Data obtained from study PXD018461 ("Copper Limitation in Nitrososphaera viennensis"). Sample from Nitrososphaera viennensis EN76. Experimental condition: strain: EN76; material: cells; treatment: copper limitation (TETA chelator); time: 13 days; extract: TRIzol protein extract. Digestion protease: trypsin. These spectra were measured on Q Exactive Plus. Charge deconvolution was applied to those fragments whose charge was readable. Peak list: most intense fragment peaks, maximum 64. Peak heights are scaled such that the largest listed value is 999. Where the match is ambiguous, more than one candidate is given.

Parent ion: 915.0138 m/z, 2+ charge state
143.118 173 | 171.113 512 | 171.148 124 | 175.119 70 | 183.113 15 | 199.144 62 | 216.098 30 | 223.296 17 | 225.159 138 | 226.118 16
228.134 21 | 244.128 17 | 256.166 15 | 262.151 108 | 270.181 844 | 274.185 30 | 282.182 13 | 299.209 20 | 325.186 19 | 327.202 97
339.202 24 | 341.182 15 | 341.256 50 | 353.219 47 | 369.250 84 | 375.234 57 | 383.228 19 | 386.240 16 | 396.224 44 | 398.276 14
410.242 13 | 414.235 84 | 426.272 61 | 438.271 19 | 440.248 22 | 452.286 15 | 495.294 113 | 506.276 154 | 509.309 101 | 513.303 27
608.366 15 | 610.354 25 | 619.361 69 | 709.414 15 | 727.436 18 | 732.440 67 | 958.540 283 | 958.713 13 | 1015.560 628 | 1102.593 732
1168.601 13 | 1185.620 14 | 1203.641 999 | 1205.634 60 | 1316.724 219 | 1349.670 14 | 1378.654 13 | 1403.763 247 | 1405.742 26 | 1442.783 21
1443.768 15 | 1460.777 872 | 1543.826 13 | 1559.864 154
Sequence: AVVVGSLTSGPELIMLSR
Confidence: near certain
Modifications: none
Molecular formula: C80H141N21O25S
Precursor error: +0.1 ppm
Explained intensity: 85%
Cleavages seen: 15 of 17
Source protein: Translation initiation factor 6 (eIF-6, A0A060HTC3)
Order not fixed by the main ion series: A1-V2, P11-E12
Labelled peaks: 143.118 is a(2); 171.113 is b(2); 171.148 is int. VV-CO; 175.119 is y(1); 199.144 is int. VV; 226.118 is int. VGS-H2O; 244.128 is int. VGS; 256.166 is int. VVG; 262.151 is y(2); 270.181 is b(3); 341.256 is a(4); 369.250 is b(4); 375.234 is y(3); 398.276 is a(5); 426.272 is b(5); 495.294 is b(6)-H2O; 506.276 is y(4); 513.303 is b(6); 619.361 is y(5); 727.436 is b(8); 732.440 is y(6); 958.540 is y(8); 1015.560 is y(9); 1102.593 is y(10); 1185.620 is y(11)-H2O; 1203.641 is y(11); 1316.724 is y(12); 1403.763 is y(13); 1460.777 is y(14)